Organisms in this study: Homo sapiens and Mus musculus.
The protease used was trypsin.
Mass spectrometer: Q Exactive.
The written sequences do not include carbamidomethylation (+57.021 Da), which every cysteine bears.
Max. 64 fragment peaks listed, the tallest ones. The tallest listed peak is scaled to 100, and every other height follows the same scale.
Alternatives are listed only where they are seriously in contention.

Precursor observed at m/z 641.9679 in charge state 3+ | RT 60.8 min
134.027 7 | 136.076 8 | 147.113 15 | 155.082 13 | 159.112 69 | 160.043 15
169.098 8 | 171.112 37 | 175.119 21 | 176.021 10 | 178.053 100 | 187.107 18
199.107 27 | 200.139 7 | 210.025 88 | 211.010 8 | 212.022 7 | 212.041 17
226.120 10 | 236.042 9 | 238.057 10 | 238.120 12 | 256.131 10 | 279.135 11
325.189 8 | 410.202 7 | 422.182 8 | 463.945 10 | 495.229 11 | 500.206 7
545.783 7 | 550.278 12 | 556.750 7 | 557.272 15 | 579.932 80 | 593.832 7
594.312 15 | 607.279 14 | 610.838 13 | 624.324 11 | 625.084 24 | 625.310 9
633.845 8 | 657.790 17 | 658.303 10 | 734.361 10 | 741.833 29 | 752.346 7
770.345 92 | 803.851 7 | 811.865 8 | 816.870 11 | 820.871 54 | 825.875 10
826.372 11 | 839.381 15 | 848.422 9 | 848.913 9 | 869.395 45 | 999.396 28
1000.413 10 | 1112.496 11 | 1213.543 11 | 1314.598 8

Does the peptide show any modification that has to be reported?
The answer is no.

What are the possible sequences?
SVPTGPATTICSSDKSCR (confidence 99%)

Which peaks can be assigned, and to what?
175.119 is y1, 422.182 is y3, 550.278 is y4, 752.346 is y6, 839.381 is y7, 999.396 is y8, 500.206 is y8++, 1112.496 is y9, 556.750 is y9++, 1213.543 is y10, 607.279 is y10++, 1314.598 is y11, 657.790 is y11++, 741.833 is y13++, 770.345 is y14++, 820.871 is y15++, 869.395 is y16++, 579.932 is y16+++, 187.107 is b2, 811.865 is y15-H2O++, 169.098 is b2-H2O, 159.112 is a2, 226.120 is internal GPA, 238.120 is internal PTG-H2O, 256.131 is internal PTG